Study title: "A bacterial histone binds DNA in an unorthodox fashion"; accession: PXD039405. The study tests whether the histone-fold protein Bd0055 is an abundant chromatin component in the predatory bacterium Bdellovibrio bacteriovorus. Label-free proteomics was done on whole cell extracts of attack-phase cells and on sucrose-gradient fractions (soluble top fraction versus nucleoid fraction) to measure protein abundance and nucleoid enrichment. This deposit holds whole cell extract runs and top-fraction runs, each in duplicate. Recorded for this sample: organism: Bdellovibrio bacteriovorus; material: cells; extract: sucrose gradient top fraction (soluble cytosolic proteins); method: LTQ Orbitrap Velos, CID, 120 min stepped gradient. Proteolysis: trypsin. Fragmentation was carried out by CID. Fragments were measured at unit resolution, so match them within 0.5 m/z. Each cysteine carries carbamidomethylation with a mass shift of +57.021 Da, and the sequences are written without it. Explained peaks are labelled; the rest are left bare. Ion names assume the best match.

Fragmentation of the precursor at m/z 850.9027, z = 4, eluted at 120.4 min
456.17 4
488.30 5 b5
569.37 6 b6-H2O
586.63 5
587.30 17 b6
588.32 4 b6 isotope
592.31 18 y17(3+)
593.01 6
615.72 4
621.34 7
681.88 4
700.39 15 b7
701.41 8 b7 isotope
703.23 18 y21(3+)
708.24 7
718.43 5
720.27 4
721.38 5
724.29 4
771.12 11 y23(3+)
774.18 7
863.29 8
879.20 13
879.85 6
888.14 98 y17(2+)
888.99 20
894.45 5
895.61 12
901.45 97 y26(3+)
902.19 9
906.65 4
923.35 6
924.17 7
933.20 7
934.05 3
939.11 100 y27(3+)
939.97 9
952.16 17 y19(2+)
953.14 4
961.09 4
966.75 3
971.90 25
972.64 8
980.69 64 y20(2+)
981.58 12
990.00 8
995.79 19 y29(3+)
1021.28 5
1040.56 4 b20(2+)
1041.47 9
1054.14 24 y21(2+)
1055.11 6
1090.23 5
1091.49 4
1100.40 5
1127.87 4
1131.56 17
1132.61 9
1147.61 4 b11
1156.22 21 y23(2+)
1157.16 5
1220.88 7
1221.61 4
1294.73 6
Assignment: MGDIAVINFEGFM(ox)GGAPLENGSGTDHHLELGAK - 90%
Mods: oxidation on M13; Calculated monoisotopic mass: 3399.5864 Da; Precursor error: -1.4 ppm; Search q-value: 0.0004; Species: Bdellovibrio bacteriovorus